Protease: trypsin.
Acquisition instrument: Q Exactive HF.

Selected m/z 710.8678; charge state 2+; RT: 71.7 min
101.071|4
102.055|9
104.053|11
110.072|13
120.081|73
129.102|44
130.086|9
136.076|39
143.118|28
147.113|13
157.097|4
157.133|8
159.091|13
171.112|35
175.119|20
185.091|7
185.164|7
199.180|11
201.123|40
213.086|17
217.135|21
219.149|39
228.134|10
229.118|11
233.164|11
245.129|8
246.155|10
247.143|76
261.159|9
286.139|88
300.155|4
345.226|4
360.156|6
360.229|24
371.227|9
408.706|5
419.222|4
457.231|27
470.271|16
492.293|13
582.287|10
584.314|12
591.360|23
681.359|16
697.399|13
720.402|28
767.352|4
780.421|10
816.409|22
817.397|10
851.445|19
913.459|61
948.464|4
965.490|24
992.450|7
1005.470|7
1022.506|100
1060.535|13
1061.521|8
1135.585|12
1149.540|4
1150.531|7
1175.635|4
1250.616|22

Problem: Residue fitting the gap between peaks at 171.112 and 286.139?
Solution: Taking the difference yields 115.027, in agreement with aspartate (D), residue mass 115.027.

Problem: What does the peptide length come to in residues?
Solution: Length: 13 residues.

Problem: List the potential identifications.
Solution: VADIGNMEVFVAR
How sure: 99%
Other contenders: none in contention

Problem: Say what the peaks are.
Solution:
  102.055 immonium E
  104.053 immonium M
  120.081 immonium F
  143.118 a2+
  171.112 b2+
  175.119 y1+
  201.123 internal DI-CO
  219.149 internal VF-CO
  229.118 internal DI
  246.155 y2+
  247.143 internal VF
  286.139 b3+
  300.155 internal ADI
  345.226 y3+
  360.156 internal MEV
  492.293 y4+
  591.360 y5+
  720.402 y6+
  851.445 y7+
  948.464 y8-NH3+
  965.490 y8+
  1022.506 y9+
  1135.585 y10+
  1250.616 y11+

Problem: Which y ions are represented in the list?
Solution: y1, y2, y3, y4, y5, y6, y7, y8, y9, y10 and y11.

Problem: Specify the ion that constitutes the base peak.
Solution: Identity of m/z 1022.506: y9+ - the last 9 residues (GNMEVFVAR), charge 1+.

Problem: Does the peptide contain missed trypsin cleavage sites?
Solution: Count: 0.